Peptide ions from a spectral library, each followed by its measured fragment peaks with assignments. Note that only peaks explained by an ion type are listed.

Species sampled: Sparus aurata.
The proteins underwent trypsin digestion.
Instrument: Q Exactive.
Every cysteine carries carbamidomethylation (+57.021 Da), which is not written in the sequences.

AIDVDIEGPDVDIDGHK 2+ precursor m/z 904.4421
129.1011: I = 7572 y1-H2O
130.0855: I = 2464 y1-NH3
147.1119: I = 8466 y1
157.1324: I = 4948 a2
185.1272: I = 5014 b2
300.1537: I = 9999 b3
330.1272: I = 5561 internal DVD
341.1910: I = 3598 y3
371.2263: I = 2583 a4
399.2219: I = 2614 b4
443.2109: I = 3349 internal IDVD
456.2135: I = 3027 y4
514.2474: I = 5024 b5
627.3351: I = 1730 b6
995.4689: I = 2946 y9
1052.4946: I = 4809 y10
1181.5378: I = 5131 y11
1409.6543: I = 2593 y13
Confidence: fairly confident, 85%

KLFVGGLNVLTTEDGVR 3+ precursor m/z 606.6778
158.0914: I = 1482 y1-NH3
175.1179: I = 5062 y1
186.1224: I = 844 b3-H2O^2
214.1171: I = 650 internal VGG
228.1324: I = 1215 internal GGL
331.2067: I = 4975 y3
446.2322: I = 1784 y4
488.3198: I = 991 b4
575.2737: I = 2720 y5
602.3625: I = 987 b6
676.3187: I = 3304 y6
715.4418: I = 1487 b7
777.3681: I = 9999 y7
829.4871: I = 5043 b8
872.4395: I = 1522 y8-H2O
890.4520: I = 3299 y8
928.5554: I = 4070 b9
Confidence: confident, 99%